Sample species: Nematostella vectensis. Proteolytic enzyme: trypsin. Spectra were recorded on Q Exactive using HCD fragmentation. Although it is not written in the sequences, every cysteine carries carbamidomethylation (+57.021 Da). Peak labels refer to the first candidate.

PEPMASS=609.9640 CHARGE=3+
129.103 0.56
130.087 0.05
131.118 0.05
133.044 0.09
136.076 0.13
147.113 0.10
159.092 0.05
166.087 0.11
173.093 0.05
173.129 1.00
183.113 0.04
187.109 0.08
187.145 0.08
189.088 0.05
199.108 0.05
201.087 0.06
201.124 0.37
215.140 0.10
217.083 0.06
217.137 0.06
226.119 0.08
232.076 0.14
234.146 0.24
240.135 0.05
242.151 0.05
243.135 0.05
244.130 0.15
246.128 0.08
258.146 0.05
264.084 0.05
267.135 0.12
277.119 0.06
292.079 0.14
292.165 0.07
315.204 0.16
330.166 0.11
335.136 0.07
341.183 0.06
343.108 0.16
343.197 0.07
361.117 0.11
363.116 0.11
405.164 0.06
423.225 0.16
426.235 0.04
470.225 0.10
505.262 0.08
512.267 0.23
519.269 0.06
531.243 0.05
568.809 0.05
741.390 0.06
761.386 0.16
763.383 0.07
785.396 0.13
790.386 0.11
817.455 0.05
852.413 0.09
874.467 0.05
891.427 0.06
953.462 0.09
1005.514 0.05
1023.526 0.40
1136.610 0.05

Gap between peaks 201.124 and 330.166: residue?
Gap 129.042: glutamate (E), residue mass 129.043.

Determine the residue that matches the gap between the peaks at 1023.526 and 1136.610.
Subtraction gives 113.084, which matches the residue mass of leucine or isoleucine (L/I) (113.084).

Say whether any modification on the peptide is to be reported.
Nope.

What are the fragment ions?
m/z 129.10: y_1-H2O
m/z 130.09: y_1-NH3
m/z 133.04: imm C(cam)
m/z 147.11: y_1
m/z 166.09: y_3-H2O++
m/z 173.09: int EA-CO
m/z 173.13: a_2
m/z 183.11: b_2-H2O
m/z 201.09: int EA
m/z 201.12: b_2
m/z 215.14: int LE-CO
m/z 232.08: int AC
m/z 234.15: y_2
m/z 243.14: int LE
m/z 244.13: y_5-H2O++
m/z 264.08: int CM-CO
m/z 292.08: int CM
m/z 330.17: b_3
m/z 343.11: int EAC-H2O
m/z 361.12: int EAC
m/z 363.12: int ACM
m/z 405.16: int CML
m/z 505.26: y_5
m/z 512.27: y_10++
m/z 519.27: int PGQHV
m/z 568.81: y_11++
m/z 741.39: y_7
m/z 1005.51: y_10-H2O
m/z 1023.53: y_10
m/z 1136.61: y_11

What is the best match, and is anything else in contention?
SLEACMLPGQHVGVDSK - 99%